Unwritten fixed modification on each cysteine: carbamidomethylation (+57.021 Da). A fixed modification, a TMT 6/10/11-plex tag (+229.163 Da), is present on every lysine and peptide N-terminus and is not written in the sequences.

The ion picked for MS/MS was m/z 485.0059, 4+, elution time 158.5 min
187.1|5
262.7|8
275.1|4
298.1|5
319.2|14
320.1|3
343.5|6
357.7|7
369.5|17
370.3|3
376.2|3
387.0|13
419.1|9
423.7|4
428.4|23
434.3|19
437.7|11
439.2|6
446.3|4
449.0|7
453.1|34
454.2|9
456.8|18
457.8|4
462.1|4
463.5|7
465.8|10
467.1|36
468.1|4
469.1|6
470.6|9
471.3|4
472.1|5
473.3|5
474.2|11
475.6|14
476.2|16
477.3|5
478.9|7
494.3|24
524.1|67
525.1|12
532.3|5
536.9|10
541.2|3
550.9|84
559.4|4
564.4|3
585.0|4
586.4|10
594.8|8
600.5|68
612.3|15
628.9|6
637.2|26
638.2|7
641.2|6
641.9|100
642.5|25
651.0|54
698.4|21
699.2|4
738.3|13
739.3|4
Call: FLSHCLLVTLACHH (confident, 99%)
PTMs: only the fixed ones | Theoretical neutral mass: 1936.0014 Da | Explained intensity: 64% | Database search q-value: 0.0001 | Neutral mass: 1935.994 Da | Cleavage: one end was not made by the enzyme | Order not fixed by the main ion series: F1-H4, C12-H13
What each peak is:
187.1|5 unknown
262.7|8 y4++
275.1|4 y2-H2O
298.1|5 unknown
319.2|14 y5++
320.1|3 unknown
343.5|6 unknown
357.7|7 unknown
369.5|17 unknown
370.3|3 unknown
376.2|3 unknown
387.0|13 unknown
419.1|9 y7++
423.7|4 unknown
428.4|23 unknown
434.3|19 unknown
437.7|11 b5++
439.2|6 unknown
446.3|4 unknown
449.0|7 unknown
453.1|34 y3
454.2|9 y3 13C
456.8|18 unknown
457.8|4 unknown
462.1|4 unknown
463.5|7 unknown
465.8|10 unknown
467.1|36 unknown
468.1|4 unknown
469.1|6 unknown
470.6|9 unknown
471.3|4 unknown
472.1|5 unknown
473.3|5 unknown
474.2|11 unknown
475.6|14 unknown
476.2|16 y8++
477.3|5 unknown
478.9|7 unknown
494.3|24 b6++
524.1|67 y4
525.1|12 y4 13C
532.3|5 y9++
536.9|10 unknown
541.2|3 unknown
550.9|84 b7++
559.4|4 unknown
564.4|3 unknown
585.0|4 unknown
586.4|10 unknown
594.8|8 b13+++
600.5|68 b8++
612.3|15 y10++
628.9|6 unknown
637.2|26 y5
638.2|7 y5 13C
641.2|6 unknown
641.9|100 b9-H2O++
642.5|25 unknown
651.0|54 b9++
698.4|21 b10-H2O++
699.2|4 unknown
738.3|13 y6
739.3|4 y6 13C

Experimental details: The specimen is from Rattus norvegicus. The sample: strain: Han Wistar (RjHan:WI); time: 12 weeks on diet; diet: CDAA and CSAA animals mixed in one TMT plex. Peptides were produced with trypsin as the protease. Spectra were acquired by CID fragmentation; the instrument was Orbitrap Fusion Lumos. The fragment scans are low resolution (about ±0.5 m/z).